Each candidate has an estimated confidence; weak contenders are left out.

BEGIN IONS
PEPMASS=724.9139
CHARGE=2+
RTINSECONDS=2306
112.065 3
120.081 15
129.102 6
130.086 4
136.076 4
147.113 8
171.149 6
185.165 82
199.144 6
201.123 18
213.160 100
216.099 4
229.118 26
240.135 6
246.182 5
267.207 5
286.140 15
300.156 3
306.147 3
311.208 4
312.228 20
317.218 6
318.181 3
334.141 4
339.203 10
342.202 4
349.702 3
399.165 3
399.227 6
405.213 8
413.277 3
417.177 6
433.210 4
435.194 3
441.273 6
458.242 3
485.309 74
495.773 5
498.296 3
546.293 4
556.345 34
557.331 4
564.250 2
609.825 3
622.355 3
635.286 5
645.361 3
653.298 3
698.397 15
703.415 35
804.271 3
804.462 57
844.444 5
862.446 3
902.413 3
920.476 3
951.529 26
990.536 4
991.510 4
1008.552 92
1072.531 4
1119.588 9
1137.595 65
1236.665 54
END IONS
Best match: LVVEGFTFAPAAVK [almost certain, 99%]
Molecular formula: C70H109N15O18
Monoisotopic mass: 1447.8075 Da
Share of listed intensity explained: 87%
Cleavages seen: 11 of 13
From protein: DUF4837 domain-containing protein (Celly_1342, F0RHC8)
Position in protein: 297-310
Residues the ladder does not order: L1-V2, P10-A11
Peaks accounted for:
147.11 y1
246.18 y2
317.22 y3
485.31 y5
556.35 y6
703.42 y7
804.46 y8
951.53 y9
1008.55 y10
1137.60 y11
1236.67 y12
213.16 b2
312.23 b3
441.27 b4
498.30 b5
645.36 b6
129.10 y1-18
130.09 y1-17
990.54 y10-18
495.77 y10-18(2+)
1119.59 y11-18
609.83 y12-18(2+)
185.17 a2
413.28 a4
171.15 int VV-28
199.14 int VV
201.12 int VE-28
229.12 int VE
240.14 int APA
286.14 int VEG
306.15 int GFT
334.14 int EGF
339.20 int PAAV
433.21 int VEGF
120.08 imm. F

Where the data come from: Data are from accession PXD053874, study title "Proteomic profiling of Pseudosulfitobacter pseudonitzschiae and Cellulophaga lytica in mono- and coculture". The study's record names Cellulophaga lytica and Pseudosulfitobacter pseudonitzschiae. The sample: material: cells from agar colonies; medium: RMAR agar (1.2% agar). Digestion protease: trypsin. The instrument was Orbitrap Exploris 480, and the fragmentation method was HCD.